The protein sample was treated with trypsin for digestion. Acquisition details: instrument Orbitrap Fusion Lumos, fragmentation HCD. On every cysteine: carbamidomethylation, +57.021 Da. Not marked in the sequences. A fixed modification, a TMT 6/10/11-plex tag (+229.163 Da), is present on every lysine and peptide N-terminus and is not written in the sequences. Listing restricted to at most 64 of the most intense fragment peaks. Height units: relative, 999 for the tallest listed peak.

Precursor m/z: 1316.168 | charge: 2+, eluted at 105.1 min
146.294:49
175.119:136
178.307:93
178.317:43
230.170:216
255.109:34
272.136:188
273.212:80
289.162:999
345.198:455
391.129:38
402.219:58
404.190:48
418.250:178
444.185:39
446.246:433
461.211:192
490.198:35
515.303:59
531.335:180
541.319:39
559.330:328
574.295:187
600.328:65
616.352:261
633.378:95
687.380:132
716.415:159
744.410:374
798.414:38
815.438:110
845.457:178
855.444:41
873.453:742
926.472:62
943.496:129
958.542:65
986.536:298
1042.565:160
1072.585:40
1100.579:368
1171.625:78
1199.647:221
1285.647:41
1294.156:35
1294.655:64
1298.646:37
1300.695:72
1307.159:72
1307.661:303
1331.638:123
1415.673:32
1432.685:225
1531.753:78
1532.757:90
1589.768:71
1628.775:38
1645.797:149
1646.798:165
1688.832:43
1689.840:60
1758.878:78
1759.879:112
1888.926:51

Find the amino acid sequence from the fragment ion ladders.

The precursor at m/z 1316.168, charge 2+, has a neutral mass of 2630.321 Da.

y ions read from the C-terminal end; the starting point is water plus a proton (19.018):
y1 175.119: +156.101 = R
y2 289.162: +114.043 = N
y3 404.190: +115.028 = a gap consistent with D
y4 461.211: +57.021 = G
y5 574.295: +113.084 = L/I
y6 687.380: +113.085 = L/I
y7 815.438: +128.058 = Q
y8 943.496: +128.058 = Q
y9 1042.565: +99.069 = V
y11 1331.638: +289.073 = a gap that fits C(+57.02) + E (order open)
y12 1432.685: +101.047 = T
y13 1531.753: +99.068 = V
y14 1645.797: +114.044 = N
y15 1758.878: +113.081 = L/I
Last y -> MH+ (whole peptide): 872.45 = residues left unassigned

Start at 1.007 (a proton) and follow the b series from the N-terminus:
b1 345.198: +344.191 = D with the terminal +229.16
b2 446.246: +101.048 = T
b3 559.330: +113.084 = L/I
b4 616.352: +57.022 = G
b5 744.410: +128.058 = Q
b6 873.453: +129.043 = E
b7 986.536: +113.083 = L/I
b8 1100.579: +114.043 = N
b9 1199.647: +99.068 = V
b10 1300.695: +101.048 = T
b12 1589.768: +289.073 = a gap that fits C(+57.02) + E (order open)
b13 1688.832: +99.064 = V

Reading, N- to C-terminus: DTLGQELNVT<gap 289.073>VQQLLG<gap 115.028>NR (unresolved stretches are given as masses). I and L are not distinguished.

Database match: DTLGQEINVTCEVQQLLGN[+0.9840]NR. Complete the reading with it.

C[+57.0215]E accounts for the 289.073 gap (calc. 289.073).
N[+0.9840] accounts for the 115.028 gap (calc. 115.027).
Whole peptide: calculated 2630.317 Da, measured 2630.321.

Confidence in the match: 99%
Annotation:
- y1, 175.119
- cleaved tag, 230.170
- y2-NH3, 272.136
- y2, 289.162
- b1, 345.198
- int(TCE), 391.129
- y3, 404.190
- a2, 418.250
- y4-NH3, 444.185
- b2, 446.246
- y4, 461.211
- int(VTCE), 490.198
- a3, 531.335
- b3-H2O, 541.319
- b3, 559.330
- y5, 574.295
- b4, 616.352
- y6, 687.380
- a5, 716.415
- b5, 744.410
- y7-NH3, 798.414
- y7, 815.438
- a6, 845.457
- b6-H2O, 855.444
- b6, 873.453
- y8-NH3, 926.472
- y8, 943.496
- a7, 958.542
- b7, 986.536
- y9, 1042.565
- a8, 1072.585
- b8, 1100.579
- b9, 1199.647
- b10, 1300.695
- parent-H2O^2, 1307.159
- parent-NH3^2, 1307.661
- y11, 1331.638
- y12, 1432.685
- y13, 1531.753
- y13 iso1, 1532.757
- b12, 1589.768
- y14-NH3, 1628.775
- y14, 1645.797
- y14 iso1, 1646.798
- b13, 1688.832
- b13 iso1, 1689.840
- y15, 1758.878
- y15 iso1, 1759.879